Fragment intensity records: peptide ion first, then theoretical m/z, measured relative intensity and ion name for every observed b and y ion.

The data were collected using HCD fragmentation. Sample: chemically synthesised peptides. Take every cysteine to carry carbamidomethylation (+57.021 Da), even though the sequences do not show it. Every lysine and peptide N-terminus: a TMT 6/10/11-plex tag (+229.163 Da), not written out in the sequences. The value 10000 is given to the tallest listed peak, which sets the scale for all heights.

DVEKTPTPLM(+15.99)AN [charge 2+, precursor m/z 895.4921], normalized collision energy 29
615.361[10000] (b7²⁺)
720.429[8999] (b9²⁺)
793.947[3999] (b10²⁺)
345.197[3201] (b1)
561.270[2600] (y5)
1229.714[2300] (b7)
829.465[2000] (b11²⁺)
1031.614[1899] (b5)
573.308[1801] (b3)
930.566[1500] (b4)
351.133[1100] (y3)
663.887[1100] (b8²⁺)
444.266[900] (b2)
759.371[800] (y7)
133.061[400] (y1)
1439.851[400] (b9)
564.837[300] (b6²⁺)
204.098[200] (y2)
860.418[200] (y8)
1217.676[200] (y9)
1128.667[100] (b6)
1445.787[100] (y11)

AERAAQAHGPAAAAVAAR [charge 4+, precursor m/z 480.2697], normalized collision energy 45
464.264[10000] (b7²⁺)
428.746[9600] (b6²⁺)
561.304[8701] (b9²⁺)
175.119[6299] (y1)
487.299[3999] (y5)
558.336[3999] (y6)
532.794[3899] (b8²⁺)
629.373[3601] (y7)
317.193[3201] (y3)
700.410[3101] (y8)
416.262[3000] (y4)
355.531[2600] (b8³⁺)
374.539[2500] (b9³⁺)
856.484[2200] (b6)
927.521[1700] (b7)
364.716[1200] (b5²⁺)
246.156[900] (y2)
430.250[900] (b2)
728.425[900] (b5)
293.679[800] (b3²⁺)
645.349[800] (b11²⁺)
797.463[800] (y9)
301.207[700] (b1)
399.235[700] (y9²⁺)
406.890[600] (b10³⁺)
430.569[600] (b11³⁺)
397.551[500] (y13³⁺)
609.831[500] (b10²⁺)
854.484[500] (y10)
329.198[300] (b4²⁺)
421.230[300] (y14³⁺)
586.351[300] (b3)
680.868[300] (b12²⁺)
454.248[200] (b12³⁺)
657.388[200] (b4)
1064.580[200] (b8)
666.860[100] (y15²⁺)
716.386[100] (b13²⁺)
1121.601[100] (b9)

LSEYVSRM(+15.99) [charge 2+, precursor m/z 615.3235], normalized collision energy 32
532.801[10000] (b7²⁺)
722.392[9600] (b4)
821.461[7500] (b5)
559.329[6699] (b3)
343.254[3899] (b1)
908.493[3799] (b6)
887.393[2800] (y7)
166.053[2700] (y1)
430.286[2000] (b2)
671.318[1500] (y5)
800.361[500] (y6)
409.186[400] (y3)
1064.594[300] (b7)

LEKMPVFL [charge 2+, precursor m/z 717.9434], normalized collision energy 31
578.862[10000] (b6²⁺)
652.396[5898] (b7²⁺)
480.801[3601] (b4²⁺)
529.328[1500] (b5²⁺)
960.595[1500] (b4)
343.254[900] (b1)
1092.632[900] (y7)
472.297[800] (b2)
279.170[700] (y2)
829.555[600] (b3)
963.590[600] (y6)
475.292[500] (y4)
1156.716[500] (b6)
606.332[100] (y5)